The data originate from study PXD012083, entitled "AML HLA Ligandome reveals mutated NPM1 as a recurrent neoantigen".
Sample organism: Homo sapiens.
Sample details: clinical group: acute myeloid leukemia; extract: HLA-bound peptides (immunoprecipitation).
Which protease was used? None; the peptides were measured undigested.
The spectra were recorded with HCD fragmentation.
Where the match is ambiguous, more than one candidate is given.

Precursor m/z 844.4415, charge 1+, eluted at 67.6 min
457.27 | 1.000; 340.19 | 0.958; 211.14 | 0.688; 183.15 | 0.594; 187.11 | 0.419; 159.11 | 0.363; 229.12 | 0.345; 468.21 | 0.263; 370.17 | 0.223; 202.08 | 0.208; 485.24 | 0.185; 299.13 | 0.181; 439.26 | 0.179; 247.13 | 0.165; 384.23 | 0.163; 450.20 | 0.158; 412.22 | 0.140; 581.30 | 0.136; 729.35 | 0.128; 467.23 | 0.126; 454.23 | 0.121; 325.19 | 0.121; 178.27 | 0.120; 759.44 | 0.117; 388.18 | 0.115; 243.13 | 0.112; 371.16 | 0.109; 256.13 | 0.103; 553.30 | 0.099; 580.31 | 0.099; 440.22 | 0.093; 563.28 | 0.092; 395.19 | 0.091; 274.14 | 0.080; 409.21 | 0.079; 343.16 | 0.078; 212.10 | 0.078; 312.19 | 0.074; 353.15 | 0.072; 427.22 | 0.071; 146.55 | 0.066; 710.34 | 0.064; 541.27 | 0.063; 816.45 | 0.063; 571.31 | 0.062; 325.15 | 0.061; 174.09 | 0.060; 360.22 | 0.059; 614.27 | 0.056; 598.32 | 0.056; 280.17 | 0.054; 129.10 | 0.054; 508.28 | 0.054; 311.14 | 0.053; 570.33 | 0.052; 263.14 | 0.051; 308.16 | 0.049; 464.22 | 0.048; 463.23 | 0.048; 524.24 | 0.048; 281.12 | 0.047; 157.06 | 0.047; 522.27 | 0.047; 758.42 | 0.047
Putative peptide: SVSNPLEV
Chance of being right: 99%
Close rivals: n/a
PTMs: none
Elemental formula: C36H61N9O14
Error: +0.5 ppm
Intensity explained: 59%
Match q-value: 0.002
Source protein: E3 ubiquitin-protein ligase TRIP12 (TRIP12, Q14669)
Organism: Homo sapiens
Observed mass: 843.434 Da
Residues whose order the peaks leave open: S1-V2, E7-V8
What each peak is:
457.27 | 1.000 <y(4)>; 340.19 | 0.958 <int PLE>; 211.14 | 0.688 <?>; 183.15 | 0.594 <?>; 187.11 | 0.419 <b(2)>; 159.11 | 0.363 <a(2)>; 229.12 | 0.345 <y(2)-18>; 468.21 | 0.263 <b(5)-17>; 370.17 | 0.223 <b(4)-18>; 202.08 | 0.208 <?>; 485.24 | 0.185 <b(5)>; 299.13 | 0.181 <int SNP>; 439.26 | 0.179 <y(4)-18>; 247.13 | 0.165 <y(2)>; 384.23 | 0.163 <?>; 450.20 | 0.158 <?>; 412.22 | 0.140 <int SNPL>; 581.30 | 0.136 <b(6)-17>; 729.35 | 0.128 <?>; 467.23 | 0.126 <b(5)-18>; 454.23 | 0.121 <int NPLE>; 325.19 | 0.121 <int NPL>; 178.27 | 0.120 <?>; 759.44 | 0.117 <?>; 388.18 | 0.115 <b(4)>; 243.13 | 0.112 <?>; 371.16 | 0.109 <b(4)-17>; 256.13 | 0.103 <?>; 553.30 | 0.099 <y(5)-18>; 580.31 | 0.099 <b(6)-18>; 440.22 | 0.093 <?>; 563.28 | 0.092 <?>; 395.19 | 0.091 <?>; 274.14 | 0.080 <b(3)>; 409.21 | 0.079 <?>; 343.16 | 0.078 <?>; 212.10 | 0.078 <?>; 312.19 | 0.074 <?>; 353.15 | 0.072 <?>; 427.22 | 0.071 <?>; 146.55 | 0.066 <?>; 710.34 | 0.064 <b(7)-17>; 541.27 | 0.063 <?>; 816.45 | 0.063 <?>; 571.31 | 0.062 <y(5)>; 325.15 | 0.061 <?>; 174.09 | 0.060 <?>; 360.22 | 0.059 <y(3)>; 614.27 | 0.056 <?>; 598.32 | 0.056 <b(6)>; 280.17 | 0.054 <?>; 129.10 | 0.054 <?>; 508.28 | 0.054 <?>; 311.14 | 0.053 <?>; 570.33 | 0.052 <a(6)>; 263.14 | 0.051 <?>; 308.16 | 0.049 <?>; 464.22 | 0.048 <?>; 463.23 | 0.048 <?>; 524.24 | 0.048 <?>; 281.12 | 0.047 <int SNP-18>; 157.06 | 0.047 <?>; 522.27 | 0.047 <?>; 758.42 | 0.047 <?>